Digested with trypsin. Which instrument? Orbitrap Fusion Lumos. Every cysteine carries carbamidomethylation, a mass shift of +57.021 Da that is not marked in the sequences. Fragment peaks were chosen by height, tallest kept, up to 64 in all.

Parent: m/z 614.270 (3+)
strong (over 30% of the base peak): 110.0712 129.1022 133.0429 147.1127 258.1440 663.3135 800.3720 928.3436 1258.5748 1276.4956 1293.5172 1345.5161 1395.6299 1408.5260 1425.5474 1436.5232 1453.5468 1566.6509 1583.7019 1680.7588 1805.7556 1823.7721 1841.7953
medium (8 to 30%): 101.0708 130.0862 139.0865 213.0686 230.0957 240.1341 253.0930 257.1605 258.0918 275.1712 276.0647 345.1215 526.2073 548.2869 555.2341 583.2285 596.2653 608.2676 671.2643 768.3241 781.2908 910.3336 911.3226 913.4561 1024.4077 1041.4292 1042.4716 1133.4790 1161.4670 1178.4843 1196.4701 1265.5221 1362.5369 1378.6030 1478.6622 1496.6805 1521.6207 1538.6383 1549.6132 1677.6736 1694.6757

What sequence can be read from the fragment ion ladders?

Precursor record: m/z 614.270 | charge 3+ | neutral mass 1839.788 Da.

The y-ion series, read from the C-terminus, with a start of 19.018 (water plus a proton):
y1 147.1127: +128.0949 = K
y2 275.1712: +128.0585 = Q
y4 548.2869: +273.1157 = possibly C(+57.02) + L/I, or S + W (order not shown)
y5 663.3135: +115.0266 = D
y6 800.3720: +137.0585 = H
y7 913.4561: +113.0841 = L/I
y 1258.5748: +345.1187 = an unresolved gap
y 1395.6299: +137.0551 = H
y 1496.6805: +101.0506 = T
y 1583.7019: +87.0214 = S
y 1680.7588: +97.0569 = P
From the last y ion to the intact peptide (MH+): 160.04 = C(+57.02)

b ladder (N-terminus first), start = proton (1.007):
b2 258.0918: +257.0845 = possibly C(+57.02) + P, or E + Q (order not shown)
b3 345.1215: +87.0297 = S
b5 583.2285: +238.1070 = possibly H + T (order not shown)
b 928.3436: +345.1151 = an unresolved gap
b 1041.4292: +113.0856 = L/I
b 1178.4843: +137.0551 = H
b 1293.5172: +115.0329 = D
b 1453.5468: +160.0296 = C(+57.02)
b 1694.6757: +241.1289 = possibly L/I + Q (order not shown)
Last b ion to whole peptide (MH+, less water): 128.11 = K

Between the cleavages of b 1453.5468 and y 275.1712, by the precursor mass: 113.08 = L/I

These steps get as far as CPSTH{345.1151}LHDCLQK, leaving the gaps open. Each L may be isoleucine.

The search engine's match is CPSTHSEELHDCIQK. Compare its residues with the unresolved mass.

345.1151: SEE, 345.117 by calculation
Calculated mass 1839.788 Da; observed 1839.788 Da.

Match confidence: near certain, 99%
Ion assignments:
101.0708 imm. Q
110.0712 imm. H
129.1022 y1-H2O
130.0862 y1-NH3
133.0429 a1
147.1127 y1
230.0957 a2
253.0930 int(HD)
257.1605 y2-H2O
258.0918 b2
258.1440 y2-NH3
275.1712 y2
276.0647 int(DC)
345.1215 b3
526.2073 int(LHDC)
548.2869 y4
555.2341 a5
583.2285 b5
608.2676 precursor-H2O^3
663.3135 y5
781.2908 b7-H2O
800.3720 y6
910.3336 b8-H2O
913.4561 y7
928.3436 b8
1041.4292 b9
1178.4843 b10
1258.5748 y10
1265.5221 a11
1293.5172 b11
1378.6030 y11-NH3
1395.6299 y11
1425.5474 a12
1453.5468 b12
1478.6622 y12-H2O
1496.6805 y12
1583.7019 y13
1677.6736 b14-NH3
1680.7588 y14
1694.6757 b14